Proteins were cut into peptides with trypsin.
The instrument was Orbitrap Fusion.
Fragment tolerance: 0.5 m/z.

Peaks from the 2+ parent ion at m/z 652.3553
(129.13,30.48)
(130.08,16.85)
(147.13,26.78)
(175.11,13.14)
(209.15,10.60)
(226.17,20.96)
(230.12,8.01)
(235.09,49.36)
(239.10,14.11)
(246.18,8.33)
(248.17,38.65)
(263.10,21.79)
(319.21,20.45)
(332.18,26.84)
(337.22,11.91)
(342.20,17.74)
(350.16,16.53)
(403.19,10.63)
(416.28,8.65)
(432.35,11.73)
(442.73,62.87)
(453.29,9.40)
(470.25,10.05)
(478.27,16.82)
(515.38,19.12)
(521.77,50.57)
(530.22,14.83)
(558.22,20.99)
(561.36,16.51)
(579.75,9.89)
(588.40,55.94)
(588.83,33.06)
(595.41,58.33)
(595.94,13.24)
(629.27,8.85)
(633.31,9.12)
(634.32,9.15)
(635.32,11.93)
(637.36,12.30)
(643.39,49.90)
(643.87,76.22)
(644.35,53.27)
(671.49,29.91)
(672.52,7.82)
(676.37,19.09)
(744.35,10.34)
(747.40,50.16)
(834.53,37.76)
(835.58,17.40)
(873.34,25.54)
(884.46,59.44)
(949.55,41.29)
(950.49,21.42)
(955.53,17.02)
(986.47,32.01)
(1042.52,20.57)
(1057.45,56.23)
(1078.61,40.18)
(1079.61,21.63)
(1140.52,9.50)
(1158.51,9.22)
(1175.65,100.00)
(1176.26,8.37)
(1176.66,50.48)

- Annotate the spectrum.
  y1 = 175.11 | b2-17 = 209.15 | b2 = 226.17 | b3-18 = 337.22 | y3 = 416.28 | b4-17 = 453.29 | b4 = 470.25 | y4 = 515.38 | y10^2+ = 588.40 | b5 = 633.31 | precursor-18^2+ = 643.39 | y6 = 671.49 | y6 iso1 = 672.52 | y7 = 834.53 | y7 iso1 = 835.58 | y8 = 949.55 | y8 iso1 = 950.49 | y9 = 1078.61 | y9 iso1 = 1079.61 | y10 = 1175.65

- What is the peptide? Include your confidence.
  KPEDYGVVIQR
Estimated confidence: near certain

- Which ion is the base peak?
  The peak at m/z 1175.65 is the ion y10, which here means the last 10 residues (PEDYGVVIQR), charge 1+.